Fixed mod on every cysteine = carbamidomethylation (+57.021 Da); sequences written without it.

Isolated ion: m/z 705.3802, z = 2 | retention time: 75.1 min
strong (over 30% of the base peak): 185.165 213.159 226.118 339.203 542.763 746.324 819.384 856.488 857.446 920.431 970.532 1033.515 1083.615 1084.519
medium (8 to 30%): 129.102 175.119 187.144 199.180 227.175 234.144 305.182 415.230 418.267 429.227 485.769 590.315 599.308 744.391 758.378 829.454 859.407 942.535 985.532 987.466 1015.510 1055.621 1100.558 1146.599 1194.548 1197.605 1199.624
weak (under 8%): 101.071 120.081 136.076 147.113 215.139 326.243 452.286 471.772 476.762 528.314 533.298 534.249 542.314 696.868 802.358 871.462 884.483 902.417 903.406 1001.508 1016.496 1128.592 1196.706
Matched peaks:
746.32	y7
1084.52	y10
213.16	b2
542.76	y10++
185.17	a2
339.20	internal LPQ
859.41	y8
599.31	y11++
1197.61	y11
987.47	y9
175.12	y1
326.24	b3
534.25	y10-NH3++
696.87	p-NH3++
452.29	internal ILPQ
101.07	imm. Q
Ranked matches: {"VILPQLPGCEAGR": "high, 99%"}
Modified residues: only the fixed ones; Calculated mass: 1408.7497 Da; Matched intensity: 40%; Backbone bonds with an ion: 6 of 12; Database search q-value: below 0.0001; Order taken from the database: V1-I2, P7-G12
Looks chimeric with: LDRNTTGVLLLTNDGDLASK, 3+, precursor 706.05. Ions: y1 147.11, y2 234.14, y3 305.18, y4 418.27, y6 590.32, b7 758.38, y8 819.38, b8 857.45, y9 920.43, b9 970.53, y10 1033.52, b10 1083.62, y11 1146.60

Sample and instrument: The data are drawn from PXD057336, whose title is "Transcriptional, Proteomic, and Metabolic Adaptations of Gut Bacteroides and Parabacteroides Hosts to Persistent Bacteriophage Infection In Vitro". For digestion, trypsin was used. How were the spectra acquired? On Orbitrap Exploris 480, using HCD.